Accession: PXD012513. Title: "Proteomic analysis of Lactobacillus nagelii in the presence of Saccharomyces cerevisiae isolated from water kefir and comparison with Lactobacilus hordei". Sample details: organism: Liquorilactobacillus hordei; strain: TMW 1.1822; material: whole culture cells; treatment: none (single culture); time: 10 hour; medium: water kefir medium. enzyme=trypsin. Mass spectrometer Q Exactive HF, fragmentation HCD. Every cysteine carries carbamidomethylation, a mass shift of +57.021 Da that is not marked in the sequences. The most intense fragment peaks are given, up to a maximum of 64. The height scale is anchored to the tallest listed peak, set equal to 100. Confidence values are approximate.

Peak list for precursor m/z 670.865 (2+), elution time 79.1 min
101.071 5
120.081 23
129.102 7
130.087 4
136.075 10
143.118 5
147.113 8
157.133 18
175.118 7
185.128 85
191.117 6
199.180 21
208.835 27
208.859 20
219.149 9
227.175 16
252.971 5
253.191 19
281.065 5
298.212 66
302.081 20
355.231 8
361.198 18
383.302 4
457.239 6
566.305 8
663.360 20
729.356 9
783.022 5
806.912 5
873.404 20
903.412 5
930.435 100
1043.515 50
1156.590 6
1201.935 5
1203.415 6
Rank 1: IAILGGSGSQFYK, 0.99
Matched intensity: 70%; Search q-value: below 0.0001; From protein: GTP cyclohydrolase 1 type 2 homolog (BSQ49_06475, A0A3S6QU78); Stretches of unproven order: I1-A2, G6-S7, G8-Q10, F11-Y12
Peak labels: [(101.071, "Q immonium"), (120.081, "F immonium"), (129.102, "y(1)-18"), (130.087, "y(1)-17"), (136.075, "Y immonium"), (147.113, "y(1)"), (157.133, "a(2)"), (185.128, "b(2)"), (199.180, "internal-IL-28"), (227.175, "internal-IL"), (298.212, "b(3)"), (355.231, "internal-AILG"), (457.239, "y(3)"), (729.356, "y(6)"), (873.404, "y(8)"), (930.435, "y(9)"), (1043.515, "y(10)"), (1156.590, "y(11)")]